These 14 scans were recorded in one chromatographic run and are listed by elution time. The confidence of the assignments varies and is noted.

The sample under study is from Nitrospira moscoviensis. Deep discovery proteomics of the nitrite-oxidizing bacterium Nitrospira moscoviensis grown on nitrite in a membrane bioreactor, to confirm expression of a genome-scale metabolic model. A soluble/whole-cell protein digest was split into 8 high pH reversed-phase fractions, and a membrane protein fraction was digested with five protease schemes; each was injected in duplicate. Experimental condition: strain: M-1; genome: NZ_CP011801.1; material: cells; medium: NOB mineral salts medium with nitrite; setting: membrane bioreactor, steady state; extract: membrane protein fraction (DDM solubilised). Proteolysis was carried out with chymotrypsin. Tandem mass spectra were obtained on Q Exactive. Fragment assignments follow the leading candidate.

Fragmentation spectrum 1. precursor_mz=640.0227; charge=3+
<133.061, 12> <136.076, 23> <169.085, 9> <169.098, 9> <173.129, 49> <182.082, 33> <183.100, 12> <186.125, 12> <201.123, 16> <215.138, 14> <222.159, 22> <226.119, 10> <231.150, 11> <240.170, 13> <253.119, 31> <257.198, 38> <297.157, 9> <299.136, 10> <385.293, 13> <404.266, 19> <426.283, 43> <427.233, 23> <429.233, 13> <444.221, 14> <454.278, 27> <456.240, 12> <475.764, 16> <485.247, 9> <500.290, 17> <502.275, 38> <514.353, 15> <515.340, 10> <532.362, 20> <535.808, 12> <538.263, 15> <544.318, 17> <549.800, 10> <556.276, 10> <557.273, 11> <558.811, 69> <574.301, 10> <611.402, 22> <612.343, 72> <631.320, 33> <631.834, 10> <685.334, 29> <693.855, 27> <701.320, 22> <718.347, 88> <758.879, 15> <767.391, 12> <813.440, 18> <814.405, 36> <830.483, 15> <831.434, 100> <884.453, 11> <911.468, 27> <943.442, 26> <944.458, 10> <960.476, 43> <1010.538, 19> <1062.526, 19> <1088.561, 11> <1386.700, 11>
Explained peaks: 133.061 = y1, 502.275 = y5, 631.320 = y6, 718.347 = y7, 831.434 = y8, 960.476 = y9, 1386.700 = y13, 693.855 = y13 2+, 767.391 = y14 2+, 257.198 = b2, 385.293 = b3, 532.362 = b4, 830.483 = b7, 544.318 = b9 2+, 485.247 = y5-NH3, 701.320 = y7-NH3, 814.405 = y8-NH3, 943.442 = y9-NH3, 685.334 = y13-NH3 2+, 758.879 = y14-NH3 2+, 240.170 = b2-NH3, 514.353 = b4-H2O, 515.340 = b4-NH3, 611.402 = b5-H2O, 535.808 = b9-NH3 2+, 173.129 = internal-LS-CO, 201.123 = internal-LS, 299.136 = internal-PSN, 404.266 = internal-KKF, 427.233 = internal-PSNK, 444.221 = internal-SEAR, 556.276 = internal-PSNKE
Peptide: KKKFPSNKELSEARAAN (0.99)

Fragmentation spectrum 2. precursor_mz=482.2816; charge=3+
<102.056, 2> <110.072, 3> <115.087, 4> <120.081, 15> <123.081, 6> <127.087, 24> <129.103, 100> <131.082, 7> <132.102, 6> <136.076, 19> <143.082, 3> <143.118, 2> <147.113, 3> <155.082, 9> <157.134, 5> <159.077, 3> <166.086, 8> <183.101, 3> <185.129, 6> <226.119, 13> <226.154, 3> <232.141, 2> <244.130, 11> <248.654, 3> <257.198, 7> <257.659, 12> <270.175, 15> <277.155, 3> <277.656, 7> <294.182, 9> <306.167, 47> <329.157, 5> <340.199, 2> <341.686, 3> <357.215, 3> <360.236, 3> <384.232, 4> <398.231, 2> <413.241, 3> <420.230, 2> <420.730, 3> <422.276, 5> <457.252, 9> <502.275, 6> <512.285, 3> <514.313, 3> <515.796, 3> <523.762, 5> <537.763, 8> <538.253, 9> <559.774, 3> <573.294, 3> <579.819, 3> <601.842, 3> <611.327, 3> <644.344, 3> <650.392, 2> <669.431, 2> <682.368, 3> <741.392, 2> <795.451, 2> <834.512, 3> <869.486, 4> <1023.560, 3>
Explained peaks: 166.086 = y1, 294.182 = y2, 422.276 = y3, 650.392 = y5, 834.512 = y7, 155.082 = b2, 340.199 = b4, 248.654 = b5 2+, 611.327 = b6, 306.167 = b6 2+, 682.368 = b7, 341.686 = b7 2+, 795.451 = b8, 398.231 = b8 2+, 1023.560 = b10, 512.285 = b10 2+, 277.155 = y2-NH3, 127.087 = a2, 329.157 = internal-GRN(+0.98), 357.215 = internal-LDK, 413.241 = internal-N(+0.98)AIL, 457.252 = internal-KGRN(+0.98), 120.081 = imm. F
Peptide: GPKGRN(+0.98)AILDKKF (0.99)

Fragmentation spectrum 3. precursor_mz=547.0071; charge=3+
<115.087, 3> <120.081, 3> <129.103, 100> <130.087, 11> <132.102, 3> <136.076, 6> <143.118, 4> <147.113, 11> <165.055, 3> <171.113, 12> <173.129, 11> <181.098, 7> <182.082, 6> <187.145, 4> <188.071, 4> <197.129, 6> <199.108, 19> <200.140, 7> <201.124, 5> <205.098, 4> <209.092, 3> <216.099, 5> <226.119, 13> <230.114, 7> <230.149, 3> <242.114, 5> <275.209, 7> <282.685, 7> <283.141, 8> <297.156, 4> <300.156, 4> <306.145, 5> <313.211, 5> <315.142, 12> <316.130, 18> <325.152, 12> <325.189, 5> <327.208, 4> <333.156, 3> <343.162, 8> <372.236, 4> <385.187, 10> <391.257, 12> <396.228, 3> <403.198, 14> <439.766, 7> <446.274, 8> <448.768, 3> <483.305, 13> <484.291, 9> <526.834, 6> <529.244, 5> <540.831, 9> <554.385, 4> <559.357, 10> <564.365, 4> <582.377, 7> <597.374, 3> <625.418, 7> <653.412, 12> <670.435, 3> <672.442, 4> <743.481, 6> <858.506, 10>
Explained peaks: 147.113 = y1, 275.209 = y2, 446.274 = y4, 559.357 = y5, 672.442 = y6, 743.481 = y7, 858.506 = y8, 483.305 = b4, 582.377 = b5, 653.412 = b6, 327.208 = b6 2+, 391.257 = b7 2+, 448.768 = b8 2+, 484.291 = b9 2+, 540.831 = b10 2+, 597.374 = b11 2+, 129.103 = y1-H2O, 130.087 = y1-NH3, 564.365 = b5-H2O, 282.685 = b5-H2O 2+, 439.766 = b8-H2O 2+, 625.418 = a6, 300.156 = internal-DAI
Peptide: (+27.99)-RVAKVAKDAILGNKK (0.80)

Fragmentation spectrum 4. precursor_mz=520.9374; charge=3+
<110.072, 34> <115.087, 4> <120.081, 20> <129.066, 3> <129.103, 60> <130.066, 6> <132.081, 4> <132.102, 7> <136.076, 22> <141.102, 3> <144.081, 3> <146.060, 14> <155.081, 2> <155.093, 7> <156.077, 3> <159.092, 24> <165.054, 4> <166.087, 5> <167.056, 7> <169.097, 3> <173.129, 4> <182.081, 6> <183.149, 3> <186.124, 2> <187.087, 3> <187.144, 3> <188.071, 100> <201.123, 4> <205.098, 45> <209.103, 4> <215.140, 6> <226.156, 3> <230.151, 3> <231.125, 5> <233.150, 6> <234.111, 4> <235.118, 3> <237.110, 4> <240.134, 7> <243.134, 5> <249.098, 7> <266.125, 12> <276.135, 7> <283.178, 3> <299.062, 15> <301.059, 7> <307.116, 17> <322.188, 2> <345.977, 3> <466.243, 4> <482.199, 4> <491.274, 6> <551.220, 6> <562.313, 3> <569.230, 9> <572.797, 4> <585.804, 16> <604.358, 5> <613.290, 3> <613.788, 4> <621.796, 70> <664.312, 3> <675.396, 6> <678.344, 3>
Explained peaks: 205.098 = y1, 276.135 = y2, 266.125 = b2, 482.199 = b4, 569.230 = b5, 187.087 = y1-H2O, 249.098 = b2-NH3, 551.220 = b5-H2O, 664.312 = b6-H2O, 283.178 = internal-PGK, 322.188 = internal-HAI, 491.274 = internal-PGKHA, 604.358 = internal-PGKHAI, 110.072 = imm. H, 159.092 = imm. W
Peptide: HQTDSLPGKHAIAW (0.90)

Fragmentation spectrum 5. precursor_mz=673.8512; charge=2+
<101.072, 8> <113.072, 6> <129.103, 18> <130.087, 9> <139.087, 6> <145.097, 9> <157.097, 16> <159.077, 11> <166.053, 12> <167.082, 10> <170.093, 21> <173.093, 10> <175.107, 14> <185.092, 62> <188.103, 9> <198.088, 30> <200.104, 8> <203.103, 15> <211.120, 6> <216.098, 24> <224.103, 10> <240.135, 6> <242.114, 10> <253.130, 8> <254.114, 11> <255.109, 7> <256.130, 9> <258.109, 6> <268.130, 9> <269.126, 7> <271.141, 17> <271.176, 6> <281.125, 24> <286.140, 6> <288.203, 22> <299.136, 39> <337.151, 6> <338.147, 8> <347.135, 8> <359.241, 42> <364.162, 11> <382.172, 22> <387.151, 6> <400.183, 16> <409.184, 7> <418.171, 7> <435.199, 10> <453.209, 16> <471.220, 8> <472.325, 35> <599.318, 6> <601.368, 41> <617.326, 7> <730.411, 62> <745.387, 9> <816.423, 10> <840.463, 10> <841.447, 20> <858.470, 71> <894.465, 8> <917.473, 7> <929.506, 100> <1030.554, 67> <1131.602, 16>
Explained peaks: 288.203 = y2, 359.241 = y3, 472.325 = y4, 601.368 = y5, 730.411 = y6, 858.470 = y7, 929.506 = y8, 1030.554 = y9, 1131.602 = y10, 216.098 = b3, 271.176 = y2-NH3, 840.463 = y7-H2O, 841.447 = y7-NH3, 198.088 = b3-H2O, 299.136 = b4-H2O, 400.183 = b5-H2O, 471.220 = b6-H2O, 188.103 = a3, 145.097 = internal-TA-CO, 159.077 = internal-GT, 173.093 = internal-TA, 175.107 = internal-TT-CO, 185.092 = internal-TT-H2O, 200.104 = internal-AQ, 203.103 = internal-TT, 258.109 = internal-QE, 387.151 = internal-QEE, 101.072 = imm. Q
Peptide: GGTTTAQEEIARL (0.99)

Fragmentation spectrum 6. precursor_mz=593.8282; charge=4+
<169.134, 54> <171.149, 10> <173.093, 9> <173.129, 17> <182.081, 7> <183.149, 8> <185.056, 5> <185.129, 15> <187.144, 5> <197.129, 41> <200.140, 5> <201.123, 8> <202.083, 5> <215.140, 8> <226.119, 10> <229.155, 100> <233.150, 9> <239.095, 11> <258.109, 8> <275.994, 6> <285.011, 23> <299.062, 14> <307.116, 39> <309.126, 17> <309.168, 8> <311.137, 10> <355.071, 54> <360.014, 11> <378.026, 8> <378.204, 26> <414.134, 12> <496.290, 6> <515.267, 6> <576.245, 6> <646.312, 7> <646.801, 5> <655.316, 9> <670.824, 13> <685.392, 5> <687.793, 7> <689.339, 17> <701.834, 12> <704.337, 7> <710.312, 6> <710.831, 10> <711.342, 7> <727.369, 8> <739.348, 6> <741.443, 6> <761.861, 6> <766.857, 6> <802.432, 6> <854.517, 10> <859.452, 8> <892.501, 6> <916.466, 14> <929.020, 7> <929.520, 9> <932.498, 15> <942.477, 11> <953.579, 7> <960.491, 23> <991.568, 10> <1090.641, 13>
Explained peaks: 182.081 = y1, 378.204 = y3, 515.267 = y4, 202.083 = b2, 576.245 = b5, 704.337 = b6, 929.020 = b17 2+, 185.056 = b2-NH3, 929.520 = b17 2+ M+1
Peptide: SNKMDKTVVVAVERSVIHPVY picked at isotope +1 (0.90)

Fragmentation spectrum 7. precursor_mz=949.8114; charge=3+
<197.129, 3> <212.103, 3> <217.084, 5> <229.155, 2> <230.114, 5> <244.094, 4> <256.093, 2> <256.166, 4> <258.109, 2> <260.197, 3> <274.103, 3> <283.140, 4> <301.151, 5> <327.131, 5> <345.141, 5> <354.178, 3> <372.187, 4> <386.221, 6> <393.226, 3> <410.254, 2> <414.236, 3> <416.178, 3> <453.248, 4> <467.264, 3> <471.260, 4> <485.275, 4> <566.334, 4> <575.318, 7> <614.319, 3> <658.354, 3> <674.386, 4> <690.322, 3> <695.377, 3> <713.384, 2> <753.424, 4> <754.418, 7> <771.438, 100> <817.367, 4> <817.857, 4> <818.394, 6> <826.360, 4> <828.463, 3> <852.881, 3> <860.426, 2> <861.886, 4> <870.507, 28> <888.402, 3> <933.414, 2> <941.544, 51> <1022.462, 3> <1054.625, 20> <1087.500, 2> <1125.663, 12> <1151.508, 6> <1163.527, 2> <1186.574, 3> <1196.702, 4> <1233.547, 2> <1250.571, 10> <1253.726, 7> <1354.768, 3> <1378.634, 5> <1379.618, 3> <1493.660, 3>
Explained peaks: 575.318 = y5, 674.386 = y6, 771.438 = y7, 386.221 = y7 2+, 870.507 = y8, 941.544 = y9, 1054.625 = y10, 1125.663 = y11, 1196.702 = y12, 1253.726 = y13, 1354.768 = y14, 818.394 = b8, 1022.462 = b10, 1151.508 = b11, 1250.571 = b12, 1378.634 = b13, 1493.660 = b14, 826.360 = b16 2+, 861.886 = b17 2+, 753.424 = y7-H2O, 754.418 = y7-NH3, 258.109 = b3-H2O, 1087.500 = b11-CH4SO, 1186.574 = b12-CH4SO, 1233.547 = b12-NH3, 817.367 = b16-H2O 2+, 817.857 = b16-NH3 2+, 852.881 = b17-H2O 2+, 888.402 = b18-H2O 2+, 197.129 = internal-VP, 212.103 = internal-TGA-H2O, 217.084 = internal-TD, 230.114 = internal-TGA, 244.094 = internal-QD, 256.093 = internal-TDG-H2O, 256.166 = internal-AAI, 274.103 = internal-TDG, 301.151 = internal-TGAA, 327.131 = internal-QDT-H2O, 345.141 = internal-QDT, 410.254 = internal-PVGR
Peptide: SSTDGLTRGM(+15.99)EVQDTGAAIAVPVGRETL (0.99)

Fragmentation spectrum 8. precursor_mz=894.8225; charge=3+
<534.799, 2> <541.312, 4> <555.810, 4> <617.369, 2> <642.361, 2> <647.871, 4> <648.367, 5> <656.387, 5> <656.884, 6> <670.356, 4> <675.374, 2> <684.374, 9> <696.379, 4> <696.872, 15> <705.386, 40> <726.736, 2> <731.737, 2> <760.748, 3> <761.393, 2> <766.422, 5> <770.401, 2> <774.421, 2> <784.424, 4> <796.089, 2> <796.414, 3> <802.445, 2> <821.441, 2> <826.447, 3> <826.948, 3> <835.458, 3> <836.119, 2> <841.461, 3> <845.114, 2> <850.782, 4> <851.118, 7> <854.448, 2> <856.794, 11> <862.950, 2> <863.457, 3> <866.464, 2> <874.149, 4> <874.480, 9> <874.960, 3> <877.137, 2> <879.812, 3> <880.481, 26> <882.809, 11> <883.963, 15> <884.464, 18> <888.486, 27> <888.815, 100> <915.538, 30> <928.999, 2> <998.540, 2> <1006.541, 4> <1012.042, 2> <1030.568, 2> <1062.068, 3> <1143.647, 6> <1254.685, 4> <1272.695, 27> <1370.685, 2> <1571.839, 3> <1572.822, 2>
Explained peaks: 617.369 = y6, 915.538 = y9, 1030.568 = y10, 1143.647 = y11, 1272.695 = y12, 1571.839 = y15, 1006.541 = y18 2+, 541.312 = b5, 670.356 = b6, 826.447 = b7, 555.810 = b9 2+, 647.871 = b11 2+, 705.386 = b12 2+, 883.963 = b15 2+, 1254.685 = y12-H2O, 1370.685 = y13-NH3, 1062.068 = y19-H2O 2+, 696.379 = b12-H2O 2+, 696.872 = b12-NH3 2+, 761.393 = b13-NH3 2+, 874.960 = b15-H2O 2+, 642.361 = a6, 888.486 = precursor-H2O 3+, 888.815 = precursor-NH3 3+, 648.367 = b11 2+ M+1, 884.464 = b15 2+ M+1
Peptide: AALERERQRLADELDAARKQTGAL picked at isotope +1 (0.90)

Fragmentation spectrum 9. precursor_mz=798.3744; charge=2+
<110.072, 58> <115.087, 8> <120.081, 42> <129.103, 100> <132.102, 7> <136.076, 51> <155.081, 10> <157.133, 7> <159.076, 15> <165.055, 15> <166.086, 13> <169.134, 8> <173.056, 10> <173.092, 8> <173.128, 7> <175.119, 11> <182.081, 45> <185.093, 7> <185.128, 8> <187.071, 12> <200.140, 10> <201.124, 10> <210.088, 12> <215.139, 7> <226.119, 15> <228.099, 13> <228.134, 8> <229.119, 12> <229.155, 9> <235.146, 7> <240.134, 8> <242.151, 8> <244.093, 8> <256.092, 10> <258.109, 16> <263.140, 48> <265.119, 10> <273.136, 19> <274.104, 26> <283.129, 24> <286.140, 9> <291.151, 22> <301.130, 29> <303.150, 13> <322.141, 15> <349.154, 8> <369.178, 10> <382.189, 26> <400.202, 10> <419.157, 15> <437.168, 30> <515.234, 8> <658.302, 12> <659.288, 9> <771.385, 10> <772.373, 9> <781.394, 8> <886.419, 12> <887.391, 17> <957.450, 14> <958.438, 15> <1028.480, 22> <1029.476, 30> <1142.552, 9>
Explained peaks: 182.081 = y1, 283.129 = y2, 301.130 = b2, 400.202 = b3, 515.234 = b4, 659.288 = b6, 772.373 = b7, 887.391 = b8, 958.438 = b9, 1029.476 = b10, 1142.552 = b11, 265.119 = y2-H2O, 322.141 = y3-H2O, 437.168 = y4-NH3, 382.189 = b3-H2O, 273.136 = a2, 258.109 = internal-DAA, 110.072 = imm. H, 136.076 = imm. Y
Peptide: HYVN(+0.98)SGIDAALNGTY (0.80) / HYVNSGIDAALN(+0.98)GTY (0.10)

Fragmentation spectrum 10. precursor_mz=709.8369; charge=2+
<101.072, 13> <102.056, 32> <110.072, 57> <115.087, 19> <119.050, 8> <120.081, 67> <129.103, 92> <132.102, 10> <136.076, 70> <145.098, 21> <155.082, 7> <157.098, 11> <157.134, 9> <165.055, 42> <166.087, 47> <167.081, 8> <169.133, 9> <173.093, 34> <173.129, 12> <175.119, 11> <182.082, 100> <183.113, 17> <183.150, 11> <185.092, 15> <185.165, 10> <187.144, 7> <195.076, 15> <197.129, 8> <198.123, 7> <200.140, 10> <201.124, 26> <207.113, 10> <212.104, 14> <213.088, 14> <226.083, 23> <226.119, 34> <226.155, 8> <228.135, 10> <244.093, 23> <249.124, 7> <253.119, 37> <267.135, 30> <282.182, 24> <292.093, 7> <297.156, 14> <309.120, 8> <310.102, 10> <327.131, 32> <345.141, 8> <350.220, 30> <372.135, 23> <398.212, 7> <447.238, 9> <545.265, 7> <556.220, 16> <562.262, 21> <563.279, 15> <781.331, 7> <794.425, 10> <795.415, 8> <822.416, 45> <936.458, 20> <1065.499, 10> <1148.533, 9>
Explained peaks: 182.082 = y1, 253.119 = y2, 447.238 = b4, 562.262 = b5, 822.416 = b7, 936.458 = b8, 1065.499 = b9, 1148.533 = b10-H2O, 794.425 = a7, 327.131 = internal-NET-H2O, 345.141 = internal-NET, 102.056 = imm. E, 120.081 = imm. F, 136.076 = imm. Y
Peptide: KGNFDFINETAY (0.99)

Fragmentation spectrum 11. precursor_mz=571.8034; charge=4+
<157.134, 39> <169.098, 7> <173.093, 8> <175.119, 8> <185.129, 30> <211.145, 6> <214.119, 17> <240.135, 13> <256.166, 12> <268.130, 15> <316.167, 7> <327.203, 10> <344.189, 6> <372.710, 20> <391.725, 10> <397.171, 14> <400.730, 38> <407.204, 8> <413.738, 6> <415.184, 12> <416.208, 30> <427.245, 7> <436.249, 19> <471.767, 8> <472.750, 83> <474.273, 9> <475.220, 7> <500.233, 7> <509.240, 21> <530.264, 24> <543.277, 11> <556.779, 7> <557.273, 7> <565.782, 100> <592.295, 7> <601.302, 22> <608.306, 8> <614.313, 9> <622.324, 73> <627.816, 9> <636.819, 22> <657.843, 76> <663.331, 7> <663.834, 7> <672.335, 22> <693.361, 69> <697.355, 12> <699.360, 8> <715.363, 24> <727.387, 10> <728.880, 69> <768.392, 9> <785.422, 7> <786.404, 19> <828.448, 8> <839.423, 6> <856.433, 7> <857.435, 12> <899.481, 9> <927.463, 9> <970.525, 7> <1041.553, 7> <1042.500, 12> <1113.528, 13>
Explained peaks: 474.273 = y4, 372.710 = y6 2+, 472.750 = y8 2+, 530.264 = y9 2+, 565.782 = y10 2+, 622.324 = y11 2+, 657.843 = y12 2+, 693.361 = y13 2+, 728.880 = y14 2+, 785.422 = y15 2+, 415.184 = b3, 543.277 = b4, 715.363 = b6, 828.448 = b7, 899.481 = b8, 970.525 = b9, 1041.553 = b10, 727.387 = y6-NH3, 856.433 = y7-NH3, 927.463 = y8-NH3, 1042.500 = y9-NH3, 1113.528 = y10-NH3, 556.779 = y10-H2O 2+, 557.273 = y10-NH3 2+, 268.130 = b2-H2O, 397.171 = b3-H2O, 697.355 = b6-H2O, 157.134 = internal-AI-CO, 173.093 = internal-TA, 185.129 = internal-AI, 214.119 = internal-AAA, 256.166 = internal-AIA, 327.203 = internal-AIAA
Peptide: (+27.99)-EKEKTAIAAALADAENRARDL (0.70) / EK(+27.99)EKTAIAAALADAENRARDL (0.15)
Localization is not certain.

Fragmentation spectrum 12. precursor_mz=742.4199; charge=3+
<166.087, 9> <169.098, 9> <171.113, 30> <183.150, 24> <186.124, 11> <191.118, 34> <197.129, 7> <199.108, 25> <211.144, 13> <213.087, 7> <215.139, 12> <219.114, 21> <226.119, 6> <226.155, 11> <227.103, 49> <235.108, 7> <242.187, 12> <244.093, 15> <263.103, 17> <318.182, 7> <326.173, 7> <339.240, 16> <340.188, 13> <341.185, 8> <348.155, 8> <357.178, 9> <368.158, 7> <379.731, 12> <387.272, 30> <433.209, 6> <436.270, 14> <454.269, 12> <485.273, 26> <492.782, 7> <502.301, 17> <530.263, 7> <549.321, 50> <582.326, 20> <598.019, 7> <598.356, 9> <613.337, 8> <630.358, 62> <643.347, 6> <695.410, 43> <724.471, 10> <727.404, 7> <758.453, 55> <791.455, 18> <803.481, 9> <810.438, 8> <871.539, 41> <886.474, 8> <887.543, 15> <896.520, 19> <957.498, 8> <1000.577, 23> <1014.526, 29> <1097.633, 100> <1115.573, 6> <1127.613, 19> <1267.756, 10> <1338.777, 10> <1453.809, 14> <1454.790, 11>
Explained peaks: 387.272 = y3, 502.301 = y4, 630.358 = y5, 758.453 = y6, 379.731 = y6 2+, 871.539 = y7, 436.270 = y7 2+, 1000.577 = y8, 1097.633 = y9, 549.321 = y9 2+, 1338.777 = y12, 1453.809 = y13, 727.404 = y13 2+, 791.455 = y14 2+, 896.520 = y16 2+, 171.113 = b2, 318.182 = b3, 433.209 = b4, 530.263 = b5, 643.347 = b6, 886.474 = b8, 957.498 = b9, 1014.526 = b10, 1127.613 = b11, 485.273 = y4-NH3, 613.337 = y5-NH3, 183.150 = internal-PL-CO, 199.108 = internal-PE-CO, 211.144 = internal-PL, 213.087 = internal-DP, 227.103 = internal-PE, 235.108 = internal-FD-CO, 242.187 = internal-LK, 244.093 = internal-QD, 263.103 = internal-FD, 326.173 = internal-DPL, 339.240 = internal-PLK, 340.188 = internal-LPE, 357.178 = internal-DAGL, 454.269 = internal-DPLK, 582.326 = internal-PLKDAG
Peptide: GIFDPLKDAGLPELKQDRVL picked at isotope +1 (0.99)

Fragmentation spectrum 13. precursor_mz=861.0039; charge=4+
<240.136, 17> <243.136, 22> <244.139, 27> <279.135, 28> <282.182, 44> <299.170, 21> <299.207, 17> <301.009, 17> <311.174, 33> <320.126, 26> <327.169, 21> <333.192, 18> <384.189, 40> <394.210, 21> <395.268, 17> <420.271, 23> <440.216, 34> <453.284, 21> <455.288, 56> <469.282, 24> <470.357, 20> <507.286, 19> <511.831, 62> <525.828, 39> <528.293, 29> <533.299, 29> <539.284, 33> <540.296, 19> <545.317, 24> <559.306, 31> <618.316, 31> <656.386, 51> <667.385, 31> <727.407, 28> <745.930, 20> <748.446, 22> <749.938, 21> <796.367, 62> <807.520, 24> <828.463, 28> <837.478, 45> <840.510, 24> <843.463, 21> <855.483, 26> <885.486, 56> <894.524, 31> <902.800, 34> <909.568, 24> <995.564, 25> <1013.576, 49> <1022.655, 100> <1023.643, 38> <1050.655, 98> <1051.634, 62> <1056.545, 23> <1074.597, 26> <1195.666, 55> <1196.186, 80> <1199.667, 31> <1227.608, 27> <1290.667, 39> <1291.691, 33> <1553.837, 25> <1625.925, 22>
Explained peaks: 320.126 = y2, 618.316 = y5, 828.463 = y7, 885.486 = y8, 1013.576 = y9, 507.286 = y9 2+, 1199.667 = y11, 1195.666 = y24 2+, 244.139 = b2, 528.293 = b5, 656.386 = b6, 469.282 = b9 2+, 1050.655 = b10, 525.828 = b10 2+, 995.564 = y9-H2O, 282.182 = internal-PIA, 299.207 = internal-KVA, 311.174 = internal-PGGV, 327.169 = internal-AGPT, 395.268 = internal-PIAI, 440.216 = internal-PGGVE, 453.284 = internal-NKPI, 539.284 = internal-PGGVEV
Peptide: SRIGNKPIAIPGGVEVKVAGPTVSVKGPLGKLDW picked at isotope +1 (0.90)

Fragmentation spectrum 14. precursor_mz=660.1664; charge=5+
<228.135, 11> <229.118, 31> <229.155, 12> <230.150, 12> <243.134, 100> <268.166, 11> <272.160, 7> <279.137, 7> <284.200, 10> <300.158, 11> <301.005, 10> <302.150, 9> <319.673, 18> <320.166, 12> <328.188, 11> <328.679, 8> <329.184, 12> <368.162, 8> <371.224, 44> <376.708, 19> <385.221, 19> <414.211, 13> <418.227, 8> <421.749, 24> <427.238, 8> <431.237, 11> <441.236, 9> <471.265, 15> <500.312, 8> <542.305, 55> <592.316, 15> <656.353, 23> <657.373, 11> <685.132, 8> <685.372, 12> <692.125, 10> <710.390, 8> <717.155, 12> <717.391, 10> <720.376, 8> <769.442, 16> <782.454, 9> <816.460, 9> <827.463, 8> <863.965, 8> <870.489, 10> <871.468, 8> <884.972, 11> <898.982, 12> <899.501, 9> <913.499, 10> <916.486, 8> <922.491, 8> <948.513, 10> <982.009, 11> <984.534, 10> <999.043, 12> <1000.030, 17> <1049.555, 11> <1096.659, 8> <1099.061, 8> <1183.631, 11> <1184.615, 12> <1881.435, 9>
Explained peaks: 414.211 = b4, 542.305 = b5, 656.353 = b6, 328.679 = b6 2+, 769.442 = b7, 385.221 = b7 2+, 870.489 = b8, 471.265 = b9 2+, 1183.631 = b12, 592.316 = b12 2+, 922.491 = b26 3+, 243.134 = y2-H2O, 319.673 = b6-H2O 2+, 320.166 = b6-NH3 2+, 376.708 = b7-NH3 2+, 427.238 = b8-NH3 2+, 228.135 = internal-NI, 229.118 = internal-ID, 300.158 = internal-AVE, 328.188 = internal-VEV, 329.184 = internal-NIT
Peptide: REGAKNITAGANPM(+15.99)EIKRGIDKAVEVVVAEL picked at isotope +2 (0.90)